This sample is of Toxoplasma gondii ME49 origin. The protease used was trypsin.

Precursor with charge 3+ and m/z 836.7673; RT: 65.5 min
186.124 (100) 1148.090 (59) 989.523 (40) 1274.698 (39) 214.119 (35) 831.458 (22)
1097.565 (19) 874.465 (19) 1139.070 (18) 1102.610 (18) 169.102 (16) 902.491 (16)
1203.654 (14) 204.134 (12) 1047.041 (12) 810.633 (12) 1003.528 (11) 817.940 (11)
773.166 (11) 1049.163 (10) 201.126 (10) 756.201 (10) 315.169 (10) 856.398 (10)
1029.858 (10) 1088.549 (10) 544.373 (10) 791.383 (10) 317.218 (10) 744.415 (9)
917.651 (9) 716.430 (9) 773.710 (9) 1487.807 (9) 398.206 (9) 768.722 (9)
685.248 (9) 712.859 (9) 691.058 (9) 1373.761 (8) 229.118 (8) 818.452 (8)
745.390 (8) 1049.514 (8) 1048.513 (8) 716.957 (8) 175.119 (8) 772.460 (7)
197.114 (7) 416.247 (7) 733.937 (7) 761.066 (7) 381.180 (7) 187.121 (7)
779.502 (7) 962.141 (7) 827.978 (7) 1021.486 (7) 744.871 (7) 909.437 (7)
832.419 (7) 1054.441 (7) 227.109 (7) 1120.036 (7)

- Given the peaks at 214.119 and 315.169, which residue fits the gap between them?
  Observed difference: 101.050. Matching residue: threonine (T). Residue mass: 101.048.

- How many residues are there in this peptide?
  24 residues.

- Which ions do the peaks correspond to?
  186.124 (a_2), 204.134 (y_2), 214.119 (b_2), 315.169 (b_3), 317.218 (y_3), 398.206 (b_4-H2O), 716.430 (y_7), 744.415 (y_15 2+), 817.940 (y_16 2+), 831.458 (y_8), 856.398 (b_8-H2O), 902.491 (y_9), 989.523 (y_10), 1003.528 (y_19 2+), 1021.486 (b_9), 1047.041 (y_20 2+), 1088.549 (y_21-H2O 2+), 1097.565 (y_21 2+), 1102.610 (y_11), 1148.090 (y_22 2+), 1203.654 (y_12), 1274.698 (y_13), 1373.761 (y_14), 1487.807 (y_15)

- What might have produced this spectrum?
  NVTTSEEIFNVATISAN[Deamidated]GDKVIGK
Reliability: high